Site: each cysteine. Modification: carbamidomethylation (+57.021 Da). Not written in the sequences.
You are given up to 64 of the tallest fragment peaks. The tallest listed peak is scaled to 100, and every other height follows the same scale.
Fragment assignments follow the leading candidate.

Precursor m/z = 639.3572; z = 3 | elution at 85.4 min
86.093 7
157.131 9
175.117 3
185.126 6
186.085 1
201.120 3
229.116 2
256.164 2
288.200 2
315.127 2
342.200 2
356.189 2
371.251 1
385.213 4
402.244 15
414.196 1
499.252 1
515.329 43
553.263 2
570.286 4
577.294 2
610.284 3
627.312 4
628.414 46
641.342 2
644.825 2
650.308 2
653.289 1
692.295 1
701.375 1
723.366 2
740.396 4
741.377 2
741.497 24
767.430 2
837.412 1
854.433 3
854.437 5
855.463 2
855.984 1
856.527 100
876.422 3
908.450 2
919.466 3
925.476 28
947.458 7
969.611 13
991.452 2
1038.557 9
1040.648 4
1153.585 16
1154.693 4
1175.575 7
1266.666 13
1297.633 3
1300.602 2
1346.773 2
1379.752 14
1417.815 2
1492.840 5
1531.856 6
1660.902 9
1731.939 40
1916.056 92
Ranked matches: no reliable match
Measured neutral mass: 1915.050 Da

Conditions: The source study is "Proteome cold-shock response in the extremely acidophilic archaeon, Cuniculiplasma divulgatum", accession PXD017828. The sample comes from Cuniculiplasma divulgatum. Cells bead-beaten in ammonium bicarbonate with protease inhibitors; RapiGest denaturation, DTT/iodoacetamide, overnight trypsin digestion; glycophosphorylase B standard spiked; nanoACQUITY UPLC with SYNAPT G2-Si label-free quantification. The sample: strain: S5 (JCM 30642T); material: cells; medium: modified DSMZ medium 88. Peptides were generated by digestion with trypsin.